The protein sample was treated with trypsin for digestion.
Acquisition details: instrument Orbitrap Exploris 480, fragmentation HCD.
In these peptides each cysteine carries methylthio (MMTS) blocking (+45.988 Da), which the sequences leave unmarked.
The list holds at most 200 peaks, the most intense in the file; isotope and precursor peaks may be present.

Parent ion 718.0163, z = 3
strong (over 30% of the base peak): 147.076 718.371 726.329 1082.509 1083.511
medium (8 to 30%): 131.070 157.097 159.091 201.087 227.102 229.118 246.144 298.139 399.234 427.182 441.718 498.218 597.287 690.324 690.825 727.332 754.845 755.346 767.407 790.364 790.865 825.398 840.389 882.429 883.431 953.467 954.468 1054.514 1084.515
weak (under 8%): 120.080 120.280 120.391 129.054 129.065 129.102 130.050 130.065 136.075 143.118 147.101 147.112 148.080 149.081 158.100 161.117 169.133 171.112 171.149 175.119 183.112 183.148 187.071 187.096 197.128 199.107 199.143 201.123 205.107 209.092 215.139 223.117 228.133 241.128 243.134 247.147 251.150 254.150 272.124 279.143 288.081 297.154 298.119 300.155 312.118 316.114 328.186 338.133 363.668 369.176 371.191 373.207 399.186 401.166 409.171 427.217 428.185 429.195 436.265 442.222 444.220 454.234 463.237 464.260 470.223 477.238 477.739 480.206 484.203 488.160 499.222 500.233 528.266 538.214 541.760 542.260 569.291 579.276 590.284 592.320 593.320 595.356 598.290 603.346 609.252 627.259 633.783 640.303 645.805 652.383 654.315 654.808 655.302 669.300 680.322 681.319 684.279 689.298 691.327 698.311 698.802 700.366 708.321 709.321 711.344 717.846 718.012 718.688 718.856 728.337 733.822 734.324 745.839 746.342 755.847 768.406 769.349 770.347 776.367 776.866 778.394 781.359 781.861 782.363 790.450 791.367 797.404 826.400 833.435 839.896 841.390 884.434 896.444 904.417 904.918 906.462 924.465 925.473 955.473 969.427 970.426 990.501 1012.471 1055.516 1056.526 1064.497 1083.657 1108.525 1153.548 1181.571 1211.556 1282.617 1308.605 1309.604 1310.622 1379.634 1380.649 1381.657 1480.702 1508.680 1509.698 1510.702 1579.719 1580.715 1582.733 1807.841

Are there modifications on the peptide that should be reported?
The answer is no.

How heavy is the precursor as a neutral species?
Evaluating 3 × (m/z − 1.00728) gives 2151.027 Da.

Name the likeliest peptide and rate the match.
IERPVGDDAEPEAEAVEVVGA [confident]

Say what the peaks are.
b10 at 1082.509, y2 at 147.076, b10 isotope at 1083.511, b8 at 882.429, b9 at 953.467, internal-AEPE at 427.182, b15 2+ at 790.364, internal-EP at 227.102, internal-PEAEA at 498.218, internal-AEP at 298.139, b14 2+ at 754.845, a10 at 1054.514, b15 2+ isotope at 790.865, y3 at 246.144, b13 2+ at 690.324, internal-PEAEAV at 597.287, b9 isotope at 954.468, b14 2+ isotope at 755.346, internal-VG at 157.097, b8 isotope at 883.431, internal-AE at 201.087, internal-VE at 229.118, b10 2nd isotope at 1084.515, b8 2+ at 441.718, b13 2+ isotope at 690.825, b3 at 399.234, b7 at 767.407, a10 isotope at 1055.516, b14 at 1508.680, internal-EP-CO at 199.107, internal-EAV at 300.155, b12 at 1308.605, b12 2+ at 654.808, internal-VE-CO at 201.123, b15 2+ 2nd isotope at 791.367, b9 2+ at 477.238, b10 2+ at 541.760, internal-VGD at 272.124, b15 at 1579.719, internal-AV at 171.112, b14 2+ 2nd isotope at 755.847, b14-H2O 2+ at 745.839, b13 at 1379.634, b5 at 595.356, b15 isotope at 1580.715, internal-VV-CO at 171.149, b8 2+ isotope at 442.222, internal-AEAV at 371.191, internal-VG-CO at 129.102, internal-PEAEA isotope at 499.222, y2-H2O at 129.065, b12 isotope at 1309.604, b16 2+ at 839.896, internal-AV-CO at 143.118, b13 2+ 2nd isotope at 691.327, a2 at 215.139, internal-AEPE isotope at 428.185, b10 2+ isotope at 542.260, b7 isotope at 768.406, internal-VV at 199.143, b10-H2O at 1064.497, y12-H2O at 1181.571, internal-VEV at 328.186, b9 2+ isotope at 477.739, b13 isotope at 1380.649, internal-EAVE at 429.195, y2 isotope at 148.080, p 3+ at 718.012, internal-DAE at 316.114, b8 2nd isotope at 884.434, b13 2nd isotope at 1381.657, b14-H2O 2+ isotope at 746.342, internal-PEAEAV isotope at 598.290, b11 2+ at 590.284, b15-H2O 2+ isotope at 781.861, internal-PV-CO at 169.133, b17 2+ at 904.417, internal-PV at 197.128, b9 2nd isotope at 955.473, b2 at 243.134, internal-PVGD at 369.176, b15-H2O 2+ 2nd isotope at 782.363, a9 at 925.473, b15-H2O 2+ at 781.359, internal-DA at 187.071, b17 at 1807.841, b13-H2O 2+ at 681.319, internal-GDD at 288.081, a10 2nd isotope at 1056.526, y3-H2O at 228.133, internal-EAEA at 401.166, internal-PVG at 254.150, internal-PVGDD at 484.203, y3 isotope at 247.147, b6 at 652.383, internal-EP-H2O at 209.092, b17 2+ isotope at 904.918, internal-VG isotope at 158.100, y20 3+ at 680.322, b12-H2O 2+ at 645.805